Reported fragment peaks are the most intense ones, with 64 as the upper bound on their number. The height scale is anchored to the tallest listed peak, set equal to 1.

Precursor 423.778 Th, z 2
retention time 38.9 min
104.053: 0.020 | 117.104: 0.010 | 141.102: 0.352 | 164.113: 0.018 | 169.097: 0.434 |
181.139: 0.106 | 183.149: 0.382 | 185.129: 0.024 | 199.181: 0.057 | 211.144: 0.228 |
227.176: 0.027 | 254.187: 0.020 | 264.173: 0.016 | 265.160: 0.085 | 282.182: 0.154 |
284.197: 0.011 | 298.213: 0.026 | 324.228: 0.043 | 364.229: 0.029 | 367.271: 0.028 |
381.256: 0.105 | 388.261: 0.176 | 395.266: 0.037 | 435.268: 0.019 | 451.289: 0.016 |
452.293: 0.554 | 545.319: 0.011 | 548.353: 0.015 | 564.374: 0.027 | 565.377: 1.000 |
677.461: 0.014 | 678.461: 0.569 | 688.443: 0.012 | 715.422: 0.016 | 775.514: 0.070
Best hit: APIIAVTR[+6.0201]
Estimated probability: 99%
Modifications: a heavy SILAC label on R8
Chemical formula: C32[13C]6H69N11O10
Precursor neutral mass: 845.541 Da
Order not fixed by the main ion series: none
Labelled peaks:
141.102  a2
164.113  y1-NH3
169.097  b2
181.139  y1
183.149  internal-PI-CO
185.129  internal-IA
199.181  internal-II-CO
211.144  internal-PI
227.176  internal-II
254.187  a3
264.173  b3-H2O
265.160  y2-NH3
282.182  b3
284.197  internal-IAV
298.213  internal-IIA
324.228  internal-PII
364.229  y3-NH3
367.271  a4
381.256  y3
388.261  y7 2+
395.266  b4
435.268  y4-NH3
452.293  y4
548.353  y5-NH3
565.377  b6
678.461  y6
775.514  y7

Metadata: Source species: Homo sapiens. Protease: trypsin. MS2 spectra: HCD, acquired on Q Exactive.